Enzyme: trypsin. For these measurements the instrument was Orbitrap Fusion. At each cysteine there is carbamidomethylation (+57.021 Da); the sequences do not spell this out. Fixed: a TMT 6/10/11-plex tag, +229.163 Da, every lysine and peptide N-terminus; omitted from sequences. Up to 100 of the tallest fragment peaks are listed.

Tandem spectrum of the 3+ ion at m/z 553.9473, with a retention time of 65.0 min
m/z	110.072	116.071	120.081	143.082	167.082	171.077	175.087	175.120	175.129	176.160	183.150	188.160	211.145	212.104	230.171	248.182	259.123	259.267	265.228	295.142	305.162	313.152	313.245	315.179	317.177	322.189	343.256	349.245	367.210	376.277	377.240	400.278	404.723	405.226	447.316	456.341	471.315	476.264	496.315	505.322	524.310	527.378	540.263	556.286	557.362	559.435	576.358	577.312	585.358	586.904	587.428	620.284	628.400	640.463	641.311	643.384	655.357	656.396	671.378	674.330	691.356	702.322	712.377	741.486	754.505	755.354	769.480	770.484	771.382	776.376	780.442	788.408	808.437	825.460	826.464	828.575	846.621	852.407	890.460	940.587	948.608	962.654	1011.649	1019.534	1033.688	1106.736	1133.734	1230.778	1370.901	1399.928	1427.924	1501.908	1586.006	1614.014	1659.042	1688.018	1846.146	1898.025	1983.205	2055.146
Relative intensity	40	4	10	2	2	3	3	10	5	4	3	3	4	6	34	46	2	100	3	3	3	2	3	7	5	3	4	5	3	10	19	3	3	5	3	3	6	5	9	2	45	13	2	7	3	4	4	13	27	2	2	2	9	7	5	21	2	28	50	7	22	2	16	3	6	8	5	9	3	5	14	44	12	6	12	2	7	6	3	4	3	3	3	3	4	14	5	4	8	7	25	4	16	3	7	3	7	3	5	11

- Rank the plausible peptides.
  FFFHPNTAM[Oxidation]FR (0.99)

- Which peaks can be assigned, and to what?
  110.072 (H immonium); 120.081 (F immonium); 175.120 (y1); 230.171 (tag ion); 295.142 (internal PNT-H2O); 305.162 (y2-NH3); 313.152 (internal PNT); 322.189 (y2); 349.245 (a1); 377.240 (b1); 404.723 (b4++); 405.226 (y3-CH4SO); 476.264 (y4-CH4SO); 496.315 (a2); 524.310 (b2); 540.263 (y4); 577.312 (y5-CH4SO); 641.311 (y5); 643.384 (a3); 671.378 (b3); 691.356 (y6-CH4SO); 755.354 (y6); 780.442 (a4); 788.408 (y7-CH4SO); 808.437 (b4); 852.407 (y7); 1019.534 (b6)

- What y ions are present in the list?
  y1, y2, y4, y5, y6 and y7.

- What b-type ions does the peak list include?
  b1, b2, b3, b4 and b6.

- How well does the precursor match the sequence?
  The calculated m/z equals 553.9483; accordingly, the error equals -1.8 ppm.